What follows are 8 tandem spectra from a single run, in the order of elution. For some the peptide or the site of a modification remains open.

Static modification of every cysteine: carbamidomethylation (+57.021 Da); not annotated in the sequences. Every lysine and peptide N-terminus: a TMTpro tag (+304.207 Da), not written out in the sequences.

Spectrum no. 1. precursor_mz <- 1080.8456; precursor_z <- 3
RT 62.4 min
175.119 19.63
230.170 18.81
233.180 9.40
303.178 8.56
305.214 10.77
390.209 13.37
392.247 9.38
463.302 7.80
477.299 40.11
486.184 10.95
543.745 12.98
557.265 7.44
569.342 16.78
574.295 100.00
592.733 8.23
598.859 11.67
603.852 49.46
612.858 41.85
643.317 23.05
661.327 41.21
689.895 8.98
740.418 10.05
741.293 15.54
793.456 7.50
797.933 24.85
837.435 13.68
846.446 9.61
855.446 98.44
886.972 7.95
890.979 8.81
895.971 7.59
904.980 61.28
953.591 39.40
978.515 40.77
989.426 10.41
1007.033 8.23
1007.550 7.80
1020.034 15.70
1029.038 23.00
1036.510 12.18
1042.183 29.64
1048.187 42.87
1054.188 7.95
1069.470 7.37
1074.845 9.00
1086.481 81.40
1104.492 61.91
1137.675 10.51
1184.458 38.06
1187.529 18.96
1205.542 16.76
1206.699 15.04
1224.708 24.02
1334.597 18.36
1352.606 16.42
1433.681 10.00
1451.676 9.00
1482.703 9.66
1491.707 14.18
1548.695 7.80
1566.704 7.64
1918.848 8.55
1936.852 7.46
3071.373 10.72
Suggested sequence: SKEPSSPGTDDVFTPGSSDS[+79.9663]PSSQR
Chance of being right: 80%
Also possible: SKEPSSPGTDDVFTPGSS[+79.9663]DSPSSQR, 10%; SKEPSSPGTDDVFTPGS[+79.9663]SDSPSSQR, 10%
Ions assigned, assuming the first: 175.119 = y1 | 303.178 = y2 | 305.214 = whole tag | 390.209 = y3 | 392.247 = b1 | 477.299 = b3^2 | 486.184 = int. PGTDD | 543.745 = y11-98^2 | 557.265 = y5-17 | 569.342 = b5^2 | 574.295 = y5 | 592.733 = y11^2 | 603.852 = b6-18^2 | 612.858 = b6^2 | 643.317 = y6-98 | 689.895 = b8^2 | 740.418 = b9^2 | 741.293 = y6 | 797.933 = b10^2 | 846.446 = b11-18^2 | 855.446 = b11^2 | 895.971 = b12-18^2 | 904.980 = b12^2 | 953.591 = b3 | 978.515 = b13^2 | 989.426 = y10-98 | 1020.034 = b14-18^2 | 1029.038 = b14^2 | 1048.187 = parent-98^3 | 1074.845 = parent-18^3 | 1086.481 = y11-98 | 1137.675 = b5 | 1184.458 = y11 | 1187.529 = y12-98 | 1206.699 = b6-18 | 1224.708 = b6 | 1334.597 = y13-98 | 1548.695 = y15-98 | 1918.848 = y19-98

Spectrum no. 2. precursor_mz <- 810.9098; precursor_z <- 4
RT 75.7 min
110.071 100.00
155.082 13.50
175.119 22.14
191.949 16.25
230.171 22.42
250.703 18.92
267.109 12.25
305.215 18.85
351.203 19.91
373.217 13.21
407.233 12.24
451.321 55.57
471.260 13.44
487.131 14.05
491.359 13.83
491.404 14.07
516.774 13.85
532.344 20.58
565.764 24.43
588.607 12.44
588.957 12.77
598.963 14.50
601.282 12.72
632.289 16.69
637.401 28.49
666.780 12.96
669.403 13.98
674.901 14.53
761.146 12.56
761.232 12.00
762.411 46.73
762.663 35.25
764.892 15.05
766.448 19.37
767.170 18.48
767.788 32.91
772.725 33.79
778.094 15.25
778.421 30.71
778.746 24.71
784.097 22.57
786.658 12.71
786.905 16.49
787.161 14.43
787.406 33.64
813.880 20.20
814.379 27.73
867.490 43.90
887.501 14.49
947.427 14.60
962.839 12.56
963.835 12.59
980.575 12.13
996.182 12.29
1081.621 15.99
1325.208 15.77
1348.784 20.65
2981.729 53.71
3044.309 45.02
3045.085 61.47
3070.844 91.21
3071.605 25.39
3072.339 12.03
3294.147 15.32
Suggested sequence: RQSS[+79.9663]TADAPEAQHEPGITITEWK
Chance of being right: 70%
Also possible: RQS[+79.9663]STADAPEAQHEPGITITEWK, 25%
Ions assigned, assuming the first: 110.071 = imm(H) | 305.215 = whole tag | 373.217 = b4-98^2 | 451.321 = y1 | 516.774 = b7-98^2 | 565.764 = b7^2 | 588.607 = b13^3 | 601.282 = b8^2 | 637.401 = y2 | 674.901 = y9^2 | 764.892 = b12-98^2 | 766.448 = y3 | 813.880 = b12^2 | 814.379 = b12^2 13C | 867.490 = y4 | 980.575 = y5 | 1081.621 = y6 | 1348.784 = y9

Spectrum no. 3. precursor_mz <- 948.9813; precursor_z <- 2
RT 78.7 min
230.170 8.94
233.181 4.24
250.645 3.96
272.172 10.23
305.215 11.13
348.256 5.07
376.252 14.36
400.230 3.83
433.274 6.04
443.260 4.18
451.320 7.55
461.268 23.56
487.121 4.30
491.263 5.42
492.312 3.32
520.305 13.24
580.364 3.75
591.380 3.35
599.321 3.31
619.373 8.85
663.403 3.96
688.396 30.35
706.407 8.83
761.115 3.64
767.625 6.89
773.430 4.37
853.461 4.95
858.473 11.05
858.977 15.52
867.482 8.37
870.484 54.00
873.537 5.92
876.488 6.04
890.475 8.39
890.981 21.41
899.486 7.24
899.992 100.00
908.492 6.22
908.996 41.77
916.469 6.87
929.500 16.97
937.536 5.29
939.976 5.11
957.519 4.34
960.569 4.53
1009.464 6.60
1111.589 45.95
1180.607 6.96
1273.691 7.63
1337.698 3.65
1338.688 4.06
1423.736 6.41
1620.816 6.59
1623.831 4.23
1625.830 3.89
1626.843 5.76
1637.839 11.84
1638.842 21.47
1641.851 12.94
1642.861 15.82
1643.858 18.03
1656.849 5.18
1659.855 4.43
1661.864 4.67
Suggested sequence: AGSVS[+79.9663]PGSPPYLQPR
Chance of being right: 99%
Also possible: none found
Precursor error: +0.7 ppm
Ions assigned: 272.172 = y2 | 305.215 = whole tag | 348.256 = a1 | 376.252 = b1 | 400.230 = y3 | 433.274 = b2 | 492.312 = a3 | 520.305 = b3 | 591.380 = a4 | 599.321 = int. PPYLQ | 619.373 = b4 | 688.396 = b5-98 | 773.430 = y6 | 853.461 = y7-17 | 870.484 = y7 | 899.992 = parent-98^2 | 929.500 = b8-98 | 939.976 = parent-18^2 | 957.519 = y8 | 1009.464 = b8-18 | 1111.589 = y10 | 1180.607 = y11-98 | 1423.736 = y14-98

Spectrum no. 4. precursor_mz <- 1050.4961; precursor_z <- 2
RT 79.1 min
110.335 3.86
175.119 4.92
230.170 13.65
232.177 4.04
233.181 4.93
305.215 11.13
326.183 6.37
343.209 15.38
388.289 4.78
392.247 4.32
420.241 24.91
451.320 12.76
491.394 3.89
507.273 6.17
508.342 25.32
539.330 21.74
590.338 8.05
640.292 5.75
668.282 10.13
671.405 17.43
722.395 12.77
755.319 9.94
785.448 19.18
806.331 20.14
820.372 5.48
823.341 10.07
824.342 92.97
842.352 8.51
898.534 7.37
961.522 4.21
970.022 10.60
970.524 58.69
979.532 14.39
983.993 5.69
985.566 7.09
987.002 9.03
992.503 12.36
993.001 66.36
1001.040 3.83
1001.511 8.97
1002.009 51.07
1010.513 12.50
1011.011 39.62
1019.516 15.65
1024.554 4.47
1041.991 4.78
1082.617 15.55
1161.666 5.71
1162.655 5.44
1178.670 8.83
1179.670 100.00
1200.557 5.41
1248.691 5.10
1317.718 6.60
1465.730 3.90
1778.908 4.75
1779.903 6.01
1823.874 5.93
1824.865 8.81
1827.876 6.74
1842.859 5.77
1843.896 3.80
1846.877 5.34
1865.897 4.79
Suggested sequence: DSCSS[+79.9663]PPSLNYGK
Chance of being right: 95%
Also possible: DSCS[+79.9663]SPPSLNYGK, 5%
Precursor error: -5.5 ppm
Ions assigned, assuming the first: 305.215 = whole tag | 392.247 = a1 | 420.241 = b1 | 451.320 = y1 | 507.273 = b2 | 508.342 = y2 | 590.338 = y8^2 | 671.405 = y3 | 785.448 = y4 | 898.534 = y5 | 985.566 = y6 | 1001.511 = parent-98^2 | 1041.991 = parent-17^2 | 1082.617 = y7 | 1161.666 = y8-18 | 1179.670 = y8 | 1248.691 = y9-98

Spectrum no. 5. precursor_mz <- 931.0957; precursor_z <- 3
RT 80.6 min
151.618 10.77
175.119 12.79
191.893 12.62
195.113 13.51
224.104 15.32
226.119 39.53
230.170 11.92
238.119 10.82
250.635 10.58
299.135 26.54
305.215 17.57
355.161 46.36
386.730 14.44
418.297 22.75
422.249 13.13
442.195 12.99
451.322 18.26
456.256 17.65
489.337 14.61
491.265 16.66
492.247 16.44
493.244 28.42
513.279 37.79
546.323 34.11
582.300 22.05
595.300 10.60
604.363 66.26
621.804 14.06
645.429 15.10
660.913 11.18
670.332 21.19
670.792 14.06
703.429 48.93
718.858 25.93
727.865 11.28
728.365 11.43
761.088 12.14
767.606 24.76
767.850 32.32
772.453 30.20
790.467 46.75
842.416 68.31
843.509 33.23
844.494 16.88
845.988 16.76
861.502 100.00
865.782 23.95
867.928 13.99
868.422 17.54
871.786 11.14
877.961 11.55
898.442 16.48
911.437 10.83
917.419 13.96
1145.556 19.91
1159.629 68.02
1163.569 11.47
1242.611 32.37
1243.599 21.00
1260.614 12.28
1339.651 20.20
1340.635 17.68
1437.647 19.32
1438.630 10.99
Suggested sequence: LADVSAPSGGPPPPHS[+79.9663]PYS[+79.9663]GPPSR
Chance of being right: 95%
Also possible: none found
Precursor error: -3.1 ppm
Ions assigned: 175.119 = y1 | 195.113 = int. PP | 299.135 = int. PSGG | 305.215 = whole tag | 418.297 = b1 | 456.256 = y4 | 489.337 = b2 | 493.244 = int. PSGGPP | 513.279 = y5 | 582.300 = y6-98 | 604.363 = b3 | 670.792 = y12-98^2 | 703.429 = b4 | 767.850 = y14-98^2 | 772.453 = b5-18 | 790.467 = b5 | 842.416 = y8-98 | 861.502 = b6 | 898.442 = parent-98^3 | 1159.629 = b10 | 1437.647 = y13-98

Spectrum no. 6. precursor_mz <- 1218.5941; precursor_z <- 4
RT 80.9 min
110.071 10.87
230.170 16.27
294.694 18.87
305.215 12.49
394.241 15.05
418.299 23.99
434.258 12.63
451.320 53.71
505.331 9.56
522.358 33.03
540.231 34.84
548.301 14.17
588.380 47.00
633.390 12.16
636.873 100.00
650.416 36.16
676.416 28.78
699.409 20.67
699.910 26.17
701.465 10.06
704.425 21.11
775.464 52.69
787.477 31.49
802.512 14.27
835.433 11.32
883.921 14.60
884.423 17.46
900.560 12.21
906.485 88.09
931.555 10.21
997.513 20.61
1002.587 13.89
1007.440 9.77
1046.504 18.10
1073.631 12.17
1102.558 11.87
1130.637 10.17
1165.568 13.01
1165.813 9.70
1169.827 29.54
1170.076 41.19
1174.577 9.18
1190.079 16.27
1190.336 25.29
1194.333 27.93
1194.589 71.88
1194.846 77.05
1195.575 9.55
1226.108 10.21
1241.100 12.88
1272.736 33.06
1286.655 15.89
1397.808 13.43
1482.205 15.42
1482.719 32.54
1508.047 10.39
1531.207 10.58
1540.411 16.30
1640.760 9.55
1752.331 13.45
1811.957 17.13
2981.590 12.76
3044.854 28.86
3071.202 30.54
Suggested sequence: LSAGAAPSEES[+79.9663]PERPVEPTEEQQQQPPTEDPQFLHQAK
Chance of being right: 70%
Also possible: LSAGAAPS[+79.9663]EESPERPVEPTEEQQQQPPTEDPQFLHQAK, 20%
Ions assigned, assuming the first: 110.071 = imm(H) | 305.215 = whole tag | 394.241 = y4^2 | 418.299 = b1 | 451.320 = y1 | 505.331 = b2 | 522.358 = y2 | 540.231 = int. PPTED | 633.390 = b4 | 636.873 = y8^2 | 650.416 = y3 | 704.425 = b5 | 775.464 = b6 | 787.477 = y4 | 883.921 = b14^2 | 884.423 = b14^2 13C | 900.560 = y5 | 906.485 = y13^2 | 997.513 = b17-98^2 | 1046.504 = b17^2 | 1272.736 = y8 | 1286.655 = b11-98 | 1811.957 = y13

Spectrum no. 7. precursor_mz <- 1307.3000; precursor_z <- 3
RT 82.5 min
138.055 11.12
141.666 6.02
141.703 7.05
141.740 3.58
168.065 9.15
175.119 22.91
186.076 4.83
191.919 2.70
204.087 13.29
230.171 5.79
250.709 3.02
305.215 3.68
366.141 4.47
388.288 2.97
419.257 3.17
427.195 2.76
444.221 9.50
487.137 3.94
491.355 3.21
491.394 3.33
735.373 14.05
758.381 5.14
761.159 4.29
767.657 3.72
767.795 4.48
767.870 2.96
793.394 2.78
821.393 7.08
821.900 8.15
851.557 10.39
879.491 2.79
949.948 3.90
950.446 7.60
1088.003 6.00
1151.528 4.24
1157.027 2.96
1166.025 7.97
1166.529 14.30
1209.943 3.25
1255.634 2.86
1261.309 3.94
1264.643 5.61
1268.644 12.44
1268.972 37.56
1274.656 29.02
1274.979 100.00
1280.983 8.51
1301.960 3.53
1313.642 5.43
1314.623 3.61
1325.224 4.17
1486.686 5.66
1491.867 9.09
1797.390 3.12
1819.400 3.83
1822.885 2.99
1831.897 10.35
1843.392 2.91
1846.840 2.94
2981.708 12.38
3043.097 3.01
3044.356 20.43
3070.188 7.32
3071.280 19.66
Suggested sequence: NKPSVLEDSS[+79.9663]FEGAEGDRPEVTESINPGDR
Chance of being right: 50%
Also possible: NKPSVLEDS[+79.9663]SFEGAEGDRPEVTESINPGDR, 40%
Ions assigned, assuming the first: 175.119 = y1 | 305.215 = whole tag | 419.257 = b1 | 427.195 = y4-17 | 444.221 = y4 | 735.373 = y13^2 | 758.381 = y7 | 821.393 = y15^2 | 821.900 = y15^2 13C | 851.557 = b2 | 949.948 = y18^2 | 950.446 = y18^2 13C | 1088.003 = y20^2 | 1166.025 = y22-98^2 | 1166.529 = y22-98^2 13C | 1313.642 = y12 | 1491.867 = b8

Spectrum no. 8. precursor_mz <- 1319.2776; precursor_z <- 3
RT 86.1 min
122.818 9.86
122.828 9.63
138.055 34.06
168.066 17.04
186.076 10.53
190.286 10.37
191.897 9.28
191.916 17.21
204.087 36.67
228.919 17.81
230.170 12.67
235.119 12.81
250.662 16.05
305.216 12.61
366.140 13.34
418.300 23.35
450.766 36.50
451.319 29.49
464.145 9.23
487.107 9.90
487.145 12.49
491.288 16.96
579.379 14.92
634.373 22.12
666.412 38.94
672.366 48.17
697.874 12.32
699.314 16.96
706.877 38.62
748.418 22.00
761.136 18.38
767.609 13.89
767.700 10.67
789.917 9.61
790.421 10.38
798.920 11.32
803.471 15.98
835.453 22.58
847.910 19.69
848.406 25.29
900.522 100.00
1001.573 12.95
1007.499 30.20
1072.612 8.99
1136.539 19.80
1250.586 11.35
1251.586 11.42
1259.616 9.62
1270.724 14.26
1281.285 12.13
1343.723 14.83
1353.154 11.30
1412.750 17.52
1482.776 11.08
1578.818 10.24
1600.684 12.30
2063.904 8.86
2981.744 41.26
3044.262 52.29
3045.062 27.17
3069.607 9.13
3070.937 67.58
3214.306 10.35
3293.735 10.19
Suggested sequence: LSENSGDENM[+15.9949]SDVTFDSLPSS[+79.9663]PSSATPHSQK
Chance of being right: 98%
Also possible: none found
Precursor error: +3.7 ppm
Ions assigned: 235.119 = int. PH | 305.216 = whole tag | 418.300 = b1 | 450.766 = y5^2 | 451.319 = y1 | 464.145 = int. NM[+15.9949]SD | 579.379 = y2 | 634.373 = b3 | 666.412 = y3 | 672.366 = y10^2 | 706.877 = y11-98^2 | 748.418 = b4 | 798.920 = y13-98^2 | 803.471 = y4 | 835.453 = b5 | 847.910 = y13^2 | 848.406 = y13^2 13C | 900.522 = y5 | 1001.573 = y6 | 1007.499 = b7 | 1072.612 = y7 | 1136.539 = b8 | 1250.586 = b9 | 1251.586 = b9 13C | 1343.723 = y10 | 1412.750 = y11-98

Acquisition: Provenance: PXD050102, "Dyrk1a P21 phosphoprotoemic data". Biological source: Mus musculus. The study characterises knock-in mice carrying a human autism-linked Dyrk1a frameshift mutation (I48K) and tests whether early chronic lithium treatment rescues their phenotypes. Whole-brain phospho-proteomes were compared between wild-type and mutant mice, vehicle- or lithium-treated, at postnatal day 21. Only two fraction runs are deposited, so each run likely holds several conditions. The sample: material: whole brain; time: postnatal day 21; extract: phosphopeptide immunoaffinity enrichment. The protein sample was treated with trypsin for digestion. Recorded with HCD fragmentation (instrument: Orbitrap Fusion).